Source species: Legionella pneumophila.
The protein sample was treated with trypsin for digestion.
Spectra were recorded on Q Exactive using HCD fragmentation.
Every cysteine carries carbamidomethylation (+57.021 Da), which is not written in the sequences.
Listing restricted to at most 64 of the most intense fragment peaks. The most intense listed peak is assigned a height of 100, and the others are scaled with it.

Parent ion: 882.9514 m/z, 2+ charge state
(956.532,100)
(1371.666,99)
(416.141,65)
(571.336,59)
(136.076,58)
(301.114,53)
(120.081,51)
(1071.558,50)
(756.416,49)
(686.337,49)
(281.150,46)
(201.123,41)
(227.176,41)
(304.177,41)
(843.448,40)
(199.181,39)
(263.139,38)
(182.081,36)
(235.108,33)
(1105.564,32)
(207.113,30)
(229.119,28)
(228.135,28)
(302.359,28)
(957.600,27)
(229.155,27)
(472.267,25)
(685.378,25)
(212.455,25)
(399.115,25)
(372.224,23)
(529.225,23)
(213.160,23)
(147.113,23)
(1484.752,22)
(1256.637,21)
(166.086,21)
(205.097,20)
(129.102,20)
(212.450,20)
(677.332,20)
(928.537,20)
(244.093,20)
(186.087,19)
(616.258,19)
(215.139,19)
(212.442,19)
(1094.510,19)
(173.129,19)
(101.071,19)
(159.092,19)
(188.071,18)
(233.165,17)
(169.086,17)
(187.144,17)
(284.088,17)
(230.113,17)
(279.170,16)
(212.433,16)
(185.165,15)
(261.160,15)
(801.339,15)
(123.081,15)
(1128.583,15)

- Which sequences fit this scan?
  1) RFPAVNASIDGQDIVY	99%

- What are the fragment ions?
  imm Q = 101.071, imm F = 120.081, imm Y = 136.076, internal SI-CO = 173.129, y1 = 182.081, internal IV-CO = 185.165, internal NA = 186.087, internal SI = 201.123, internal IV = 213.160, internal ID = 229.119, internal QD = 244.093, y2-H2O = 263.139, y2 = 281.150, internal DGQ = 301.114, b2 = 304.177, internal DGQD = 416.141, b4 = 472.267, b5 = 571.336, b13-H2O++ = 677.332, b6 = 685.378, b13++ = 686.337, b7 = 756.416, b8 = 843.448, a9 = 928.537, b9 = 956.532, b10 = 1071.558, b11 = 1128.583, b12 = 1256.637, b13 = 1371.666, b14 = 1484.752